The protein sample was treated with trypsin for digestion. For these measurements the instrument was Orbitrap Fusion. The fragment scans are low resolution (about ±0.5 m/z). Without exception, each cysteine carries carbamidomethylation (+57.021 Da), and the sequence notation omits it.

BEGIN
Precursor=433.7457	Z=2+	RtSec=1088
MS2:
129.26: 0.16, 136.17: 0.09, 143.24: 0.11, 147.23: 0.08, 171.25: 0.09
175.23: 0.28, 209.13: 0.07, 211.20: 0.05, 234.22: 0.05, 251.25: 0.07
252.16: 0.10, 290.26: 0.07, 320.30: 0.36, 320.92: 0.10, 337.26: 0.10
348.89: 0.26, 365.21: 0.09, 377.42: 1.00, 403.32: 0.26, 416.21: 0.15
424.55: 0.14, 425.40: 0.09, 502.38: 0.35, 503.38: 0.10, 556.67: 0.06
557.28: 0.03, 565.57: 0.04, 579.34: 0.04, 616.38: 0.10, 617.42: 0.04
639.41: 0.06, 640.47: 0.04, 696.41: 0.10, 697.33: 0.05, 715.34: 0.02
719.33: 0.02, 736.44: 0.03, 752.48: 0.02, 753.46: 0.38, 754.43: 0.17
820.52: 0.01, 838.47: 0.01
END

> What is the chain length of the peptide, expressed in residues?
Length: 8 residues.

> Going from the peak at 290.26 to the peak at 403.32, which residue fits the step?
Gap of 113.06 observed, consistent with residue mass 113.08 for leucine or isoleucine (L/I).

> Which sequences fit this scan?
IGGHVLDR
Assignment confidence: confident, 99%

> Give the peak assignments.
175.23 is y1 +R; 290.26 is y2 +D; 403.32 is y3 +L; 502.38 is y4 +V; 639.41 is y5 +H; 320.30 is y5++; 696.41 is y6 +G; 348.89 is y6++; 753.46 is y7 +G; 377.42 is y7++; 171.25 is b2 +IG; 365.21 is b4 +GH; 736.44 is y7-NH3; 211.20 is b3-NH3; 143.24 is a2; 337.26 is a4; 503.38 is y4 isotope; 697.33 is y6 isotope; 754.43 is y7 isotope

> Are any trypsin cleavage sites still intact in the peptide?
No, none.

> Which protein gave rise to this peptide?
Conserved oligomeric Golgi complex subunit 1 (COG1, Q9FFF3), residues 788 to 795 (not unique: other genes encoding it, 4).

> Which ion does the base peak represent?
The ion y7++ accounts for m/z 377.42: the last 7 residues (GGHVLDR), charge 2+.

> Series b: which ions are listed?
b2 and b4.